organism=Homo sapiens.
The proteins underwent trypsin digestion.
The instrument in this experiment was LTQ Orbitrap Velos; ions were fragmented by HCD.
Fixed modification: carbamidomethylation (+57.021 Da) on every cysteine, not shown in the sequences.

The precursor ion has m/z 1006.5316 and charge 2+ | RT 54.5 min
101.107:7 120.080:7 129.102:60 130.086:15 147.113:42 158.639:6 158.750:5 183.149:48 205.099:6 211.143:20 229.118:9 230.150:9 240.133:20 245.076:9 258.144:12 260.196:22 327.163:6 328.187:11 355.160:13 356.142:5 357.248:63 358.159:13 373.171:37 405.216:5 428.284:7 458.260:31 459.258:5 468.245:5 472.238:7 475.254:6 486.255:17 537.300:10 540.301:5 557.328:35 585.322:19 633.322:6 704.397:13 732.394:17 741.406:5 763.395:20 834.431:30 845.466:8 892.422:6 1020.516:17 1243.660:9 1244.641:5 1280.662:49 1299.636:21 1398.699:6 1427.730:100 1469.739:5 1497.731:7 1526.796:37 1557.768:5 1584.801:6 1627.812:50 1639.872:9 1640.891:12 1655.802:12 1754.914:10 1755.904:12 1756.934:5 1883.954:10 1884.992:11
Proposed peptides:
1) KEDLVFIFWAPESAPLK and a sodium ion in place of a proton (+21.982 Da), position not fixed by the fragments - very likely
Neutral mass: 2011.049 Da
Identified fragments:
mz,ion
101.11,a1
120.08,imm. F
129.10,y1-H2O
130.09,y1-NH3
147.11,y1
183.15,int(PL-CO)
211.14,int(PL)
229.12,int(DL)
230.15,a2
240.13,b2-H2O
245.08,int(ED)
258.14,b2
260.20,y2
328.19,int(DLV)
355.16,b3-H2O
356.14,b3-NH3
357.25,y3
358.16,int(EDL)
373.17,b3
428.28,y4
458.26,a4
468.25,b4-H2O
475.25,int(DLVF)
486.26,b4
557.33,a5
585.32,b5
704.40,a6
732.39,b6
763.40,y7
834.43,y8
845.47,b7
1020.52,y9
1280.66,y11
1427.73,y12
1469.74,a12
1497.73,b12
1526.80,y13
1627.81,a14
1639.87,y14
1655.80,b14
1754.91,y15
1755.90,y15+i
1883.95,y16